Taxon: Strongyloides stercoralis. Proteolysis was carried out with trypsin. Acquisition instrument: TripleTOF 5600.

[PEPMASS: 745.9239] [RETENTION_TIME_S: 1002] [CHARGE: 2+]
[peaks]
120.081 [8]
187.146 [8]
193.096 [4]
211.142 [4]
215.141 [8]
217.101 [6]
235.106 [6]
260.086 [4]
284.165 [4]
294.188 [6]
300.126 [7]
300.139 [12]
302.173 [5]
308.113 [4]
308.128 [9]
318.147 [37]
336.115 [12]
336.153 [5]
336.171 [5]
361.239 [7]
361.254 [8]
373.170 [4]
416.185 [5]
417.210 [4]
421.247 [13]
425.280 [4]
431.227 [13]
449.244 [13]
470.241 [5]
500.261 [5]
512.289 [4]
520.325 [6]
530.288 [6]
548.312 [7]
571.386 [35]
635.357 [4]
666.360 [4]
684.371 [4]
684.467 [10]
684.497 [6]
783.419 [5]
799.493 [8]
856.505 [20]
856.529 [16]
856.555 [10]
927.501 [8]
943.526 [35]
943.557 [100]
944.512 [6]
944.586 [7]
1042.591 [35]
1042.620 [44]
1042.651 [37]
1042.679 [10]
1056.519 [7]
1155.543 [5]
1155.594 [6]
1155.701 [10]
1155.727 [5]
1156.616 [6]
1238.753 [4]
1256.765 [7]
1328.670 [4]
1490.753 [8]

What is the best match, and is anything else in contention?
FSTIVSGDLPITIK (0.99)

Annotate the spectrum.
  361.239 y3
  571.386 y5
  684.467 y6
  799.493 y7
  856.505 y8
  943.557 y9
  1042.620 y10
  1155.701 y11
  1256.765 y12
  235.106 b2
  336.153 b3
  449.244 b4
  548.312 b5
  1238.753 y12-H2O
  217.101 b2-H2O
  318.147 b3-H2O
  431.227 b4-H2O
  530.288 b5-H2O
  421.247 a4
  187.146 TI-CO internal
  215.141 TI internal
  260.086 SGD internal
  302.173 STI internal
  373.170 SGDL internal
  425.280 LPIT internal
  120.081 Imm-F